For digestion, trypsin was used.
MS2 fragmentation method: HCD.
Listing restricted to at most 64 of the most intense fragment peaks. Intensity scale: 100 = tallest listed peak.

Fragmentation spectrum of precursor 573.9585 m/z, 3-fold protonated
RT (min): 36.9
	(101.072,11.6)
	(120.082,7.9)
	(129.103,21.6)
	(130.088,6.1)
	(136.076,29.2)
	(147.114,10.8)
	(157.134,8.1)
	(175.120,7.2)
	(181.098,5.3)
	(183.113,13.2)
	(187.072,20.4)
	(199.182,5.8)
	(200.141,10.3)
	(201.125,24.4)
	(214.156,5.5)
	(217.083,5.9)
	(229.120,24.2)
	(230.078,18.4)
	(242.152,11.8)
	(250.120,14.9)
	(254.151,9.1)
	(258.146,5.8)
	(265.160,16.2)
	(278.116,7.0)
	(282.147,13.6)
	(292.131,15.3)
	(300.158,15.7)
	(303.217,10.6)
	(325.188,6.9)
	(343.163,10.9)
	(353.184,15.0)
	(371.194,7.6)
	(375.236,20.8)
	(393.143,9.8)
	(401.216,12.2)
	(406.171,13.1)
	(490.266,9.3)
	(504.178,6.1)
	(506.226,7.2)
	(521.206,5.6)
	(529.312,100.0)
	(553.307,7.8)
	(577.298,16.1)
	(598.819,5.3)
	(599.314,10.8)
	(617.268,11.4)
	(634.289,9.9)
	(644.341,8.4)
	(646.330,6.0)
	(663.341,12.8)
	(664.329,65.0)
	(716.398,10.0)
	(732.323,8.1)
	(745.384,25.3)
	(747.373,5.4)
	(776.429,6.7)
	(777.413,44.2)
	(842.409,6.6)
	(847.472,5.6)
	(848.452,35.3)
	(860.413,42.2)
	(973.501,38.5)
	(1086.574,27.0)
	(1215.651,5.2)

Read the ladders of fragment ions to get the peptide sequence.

With m/z 573.9585 and charge 3+, the precursor has a neutral mass of 1718.854 Da.

y series, read from the C-terminus, beginning at water plus a proton (19.018):
y1 147.114: +128.096 = K
y2 303.217: +156.103 = R
y4 529.312: +226.095 = a gap that could be E + P
y5 644.341: +115.029 = D
y6 745.384: +101.043 = T
y7 860.413: +115.029 = D
y8 973.501: +113.088 = L/I
y9 1086.574: +113.073 = L/I
Gap between the last y ion and the whole peptide (MH+): 633.29 = unidentified residues

Series: b; read from: N-terminus; start: a proton (1.007):
b2 229.120: +228.113 = a gap that could be D + L/I, or E + V, or M + P
b3 343.163: +114.043 = N
b4 506.226: +163.063 = Y
b5 634.289: +128.063 = Q
b6 747.373: +113.084 = L/I

Sequence with mass gaps: <gap 228.113>NYQLLDTD<gap 226.095>RK. L stands for leucine or isoleucine, which have the same mass.

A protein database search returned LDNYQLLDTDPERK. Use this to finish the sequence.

228.113: LD, 228.111 by calculation
226.095: PE, 226.095 by calculation
Its calculated mass is 1718.848 Da, and the precursor gives 1718.854.

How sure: confident, 99%
Interpreted peaks: 101.072 -> imm Q; 129.103 -> y1-18; 130.088 -> y1-17; 136.076 -> imm Y; 147.114 -> y1; 201.125 -> a2; 214.156 -> internal QL-28; 217.083 -> internal DT; 229.120 -> b2; 230.078 -> internal DN; 242.152 -> internal QL; 250.120 -> internal NY-28; 265.160 -> y4^2; 278.116 -> internal NY; 292.131 -> internal YQ; 303.217 -> y2; 343.163 -> b3; 393.143 -> internal DNY; 506.226 -> b4; 529.312 -> y4; 598.819 -> y10-18^2; 599.314 -> y10-17^2; 617.268 -> b5-17; 634.289 -> b5; 644.341 -> y5; 745.384 -> y6; 747.373 -> b6; 842.409 -> y7-18; 860.413 -> y7; 973.501 -> y8; 1086.574 -> y9